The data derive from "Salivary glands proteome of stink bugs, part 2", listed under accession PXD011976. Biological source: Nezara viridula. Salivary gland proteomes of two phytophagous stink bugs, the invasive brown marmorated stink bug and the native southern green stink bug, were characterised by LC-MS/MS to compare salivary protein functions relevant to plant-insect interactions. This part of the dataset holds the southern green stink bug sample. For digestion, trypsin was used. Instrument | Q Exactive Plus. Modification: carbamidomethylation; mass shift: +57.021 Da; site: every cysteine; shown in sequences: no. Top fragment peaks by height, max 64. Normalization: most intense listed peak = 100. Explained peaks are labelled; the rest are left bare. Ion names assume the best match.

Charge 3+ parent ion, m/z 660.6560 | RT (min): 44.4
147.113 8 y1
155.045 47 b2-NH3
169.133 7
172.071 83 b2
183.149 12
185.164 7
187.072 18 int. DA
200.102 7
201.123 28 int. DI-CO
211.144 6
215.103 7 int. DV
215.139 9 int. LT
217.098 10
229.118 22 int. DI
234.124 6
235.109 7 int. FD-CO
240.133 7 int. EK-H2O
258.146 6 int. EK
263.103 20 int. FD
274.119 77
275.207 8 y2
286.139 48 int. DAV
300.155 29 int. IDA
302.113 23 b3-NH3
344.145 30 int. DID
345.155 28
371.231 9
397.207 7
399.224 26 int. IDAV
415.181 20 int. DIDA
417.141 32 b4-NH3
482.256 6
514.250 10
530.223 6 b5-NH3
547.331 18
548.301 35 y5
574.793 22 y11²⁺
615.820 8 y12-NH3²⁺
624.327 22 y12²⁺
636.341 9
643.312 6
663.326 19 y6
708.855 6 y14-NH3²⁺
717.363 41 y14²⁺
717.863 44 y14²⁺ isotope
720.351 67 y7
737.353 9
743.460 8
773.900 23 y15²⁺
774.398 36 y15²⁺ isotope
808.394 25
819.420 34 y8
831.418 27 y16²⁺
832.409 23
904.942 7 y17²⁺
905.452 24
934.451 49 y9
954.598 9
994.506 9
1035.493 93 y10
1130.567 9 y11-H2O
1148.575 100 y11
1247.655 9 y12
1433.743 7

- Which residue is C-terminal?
  K, that is, lysine.

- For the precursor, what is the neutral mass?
  It comes to 1978.946 Da, via (m/z − 1.00728) × 3.

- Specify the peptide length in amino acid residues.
  The peptide has 19 residues.

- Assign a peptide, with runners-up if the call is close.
  GNFDIDAVLTDVGDGSEKK (99%)

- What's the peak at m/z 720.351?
  The ion at m/z 720.351 is y7, corresponding to the last 7 residues (GDGSEKK), charge 1+.

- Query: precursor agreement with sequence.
  Calculation gives m/z 660.6567, hence an error of -1.1 ppm.

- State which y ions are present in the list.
  y1, y2, y5, y6, y7, y8, y9, y10, y11, y12, y14, y15, y16 and y17.

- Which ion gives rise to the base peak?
  The peak at m/z 1148.575 is assigned to y11, which represents the last 11 residues (LTDVGDGSEKK), charge 1+.